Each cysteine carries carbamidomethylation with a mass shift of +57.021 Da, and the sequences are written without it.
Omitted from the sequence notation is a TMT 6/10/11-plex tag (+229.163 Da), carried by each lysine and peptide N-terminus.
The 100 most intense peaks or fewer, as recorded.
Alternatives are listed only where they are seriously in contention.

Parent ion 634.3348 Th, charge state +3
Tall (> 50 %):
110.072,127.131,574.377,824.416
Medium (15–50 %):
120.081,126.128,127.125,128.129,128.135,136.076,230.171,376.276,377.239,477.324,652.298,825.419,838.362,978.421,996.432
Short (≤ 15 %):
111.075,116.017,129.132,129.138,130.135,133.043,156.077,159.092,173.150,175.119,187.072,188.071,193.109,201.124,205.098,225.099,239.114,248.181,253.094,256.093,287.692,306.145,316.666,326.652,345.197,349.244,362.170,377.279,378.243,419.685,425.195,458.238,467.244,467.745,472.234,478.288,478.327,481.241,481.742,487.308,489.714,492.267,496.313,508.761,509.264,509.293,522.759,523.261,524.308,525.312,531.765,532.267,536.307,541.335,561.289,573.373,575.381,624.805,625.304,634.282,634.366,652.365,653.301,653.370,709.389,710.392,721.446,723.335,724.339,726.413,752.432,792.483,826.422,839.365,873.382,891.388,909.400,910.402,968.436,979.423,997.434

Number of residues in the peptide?
Number of residues: 13.

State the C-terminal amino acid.
That is lysine (K).

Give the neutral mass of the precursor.
1899.983 Da, which is the difference m/z − 1.00728 multiplied by 3.

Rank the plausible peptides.
DFCAN[Deamidated]ASLAFPTK
ID confidence: confident, 99%

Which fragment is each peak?
376.276 → y1
477.324 → y2
574.377 → y3
287.692 → y3(2+)
721.446 → y4
792.483 → y5
345.197 → b1
492.267 → b2
652.298 → b3
723.335 → b4
838.362 → b5
909.400 → b6
996.432 → b7
891.388 → b6-H2O
978.421 → b7-H2O
968.436 → a7
120.081 → imm. F
133.043 → imm. C(cam)
230.171 → whole tag
126.128 → tag reporter
127.125 → tag reporter
127.131 → tag reporter
128.129 → tag reporter
128.135 → tag reporter
129.132 → tag reporter
129.138 → tag reporter
130.135 → tag reporter
377.279 → y1 isotope
478.327 → y2 isotope
575.381 → y3 isotope
653.301 → b3 isotope
724.339 → b4 isotope
839.365 → b5 isotope
910.402 → b6 isotope
979.423 → b7-H2O isotope
997.434 → b7 isotope

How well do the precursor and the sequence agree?
Calculated m/z 634.3342 implies an error of +1.0 ppm.